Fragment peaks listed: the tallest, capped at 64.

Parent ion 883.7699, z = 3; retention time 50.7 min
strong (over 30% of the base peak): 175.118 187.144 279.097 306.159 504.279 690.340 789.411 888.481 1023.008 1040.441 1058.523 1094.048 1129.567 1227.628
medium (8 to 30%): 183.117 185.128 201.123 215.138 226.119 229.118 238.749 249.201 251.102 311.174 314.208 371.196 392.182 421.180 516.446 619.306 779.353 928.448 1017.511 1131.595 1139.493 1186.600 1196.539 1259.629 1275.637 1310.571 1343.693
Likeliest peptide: YDIAAASLANREDELEVVADSIER (prob. 0.99)
PTMs: none | Precursor error: -1.9 ppm | Share of listed intensity explained: 62% | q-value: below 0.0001 | Species: Saccharomyces cerevisiae | Precursor neutral mass: 2648.288 Da
Assigned peaks: y1 = 175.118, y4 = 504.279, y5 = 619.306, y6 = 690.340, y7 = 789.411, y8 = 888.481, y9 = 1017.511, y11 = 1259.629, y18++ = 1023.008, y19++ = 1058.523, y20++ = 1094.048, y21++ = 1129.567, b2 = 279.097, b3 = 392.182, b12 = 1275.637, a2 = 251.102, int. IA = 185.128, int. SL = 201.123, int. DI = 229.118

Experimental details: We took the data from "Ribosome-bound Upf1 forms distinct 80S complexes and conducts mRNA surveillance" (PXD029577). organism=Saccharomyces cerevisiae. Sample details: method: Orbitrap Fusion Lumos, C-terminal FLAG tag dataset. Protein cleavage by trypsin.